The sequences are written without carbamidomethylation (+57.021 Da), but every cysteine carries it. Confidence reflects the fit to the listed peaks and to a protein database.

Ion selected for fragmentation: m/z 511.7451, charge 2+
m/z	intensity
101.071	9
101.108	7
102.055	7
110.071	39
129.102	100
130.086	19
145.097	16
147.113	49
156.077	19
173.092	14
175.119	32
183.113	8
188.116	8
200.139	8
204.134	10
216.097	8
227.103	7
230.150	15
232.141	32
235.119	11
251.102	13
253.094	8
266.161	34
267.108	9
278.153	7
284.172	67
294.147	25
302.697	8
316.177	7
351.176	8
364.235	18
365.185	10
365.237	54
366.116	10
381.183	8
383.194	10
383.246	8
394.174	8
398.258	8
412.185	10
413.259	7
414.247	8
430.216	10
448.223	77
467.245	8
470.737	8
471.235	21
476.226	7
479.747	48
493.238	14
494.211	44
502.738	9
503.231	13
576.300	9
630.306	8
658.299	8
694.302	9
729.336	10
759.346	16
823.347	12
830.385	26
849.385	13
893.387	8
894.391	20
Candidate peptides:
1. KAEAEEAM[+15.9949]K - 99%
PTMs: oxidation on M8 | Precursor error: +0.6 ppm | Explained intensity: 39% | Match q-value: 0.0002 | Order not fixed by the main ion series: A4-E6
Ion assignments:
147.11: y1
294.15: y2
365.19: y3
694.30: y6
823.35: y7
412.19: y7++
894.39: y8
200.14: b2
658.30: b6
729.34: b7
129.10: y1-H2O
130.09: y1-NH3
230.15: y2-CH4SO
476.23: y4-H2O
759.35: y7-CH4SO
830.39: y8-CH4SO
183.11: b2-NH3
383.19: b4-NH3
101.11: a1
630.31: a6
479.75: parent-CH4SO++
502.74: parent-H2O++
503.23: parent-NH3++
102.06: imm E

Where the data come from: Organisms in this study: Homo sapiens and Mus musculus. The sample: material: pancreatic islets. Enzymatic digestion was performed using trypsin. Data were collected with HCD fragmentation on Q Exactive.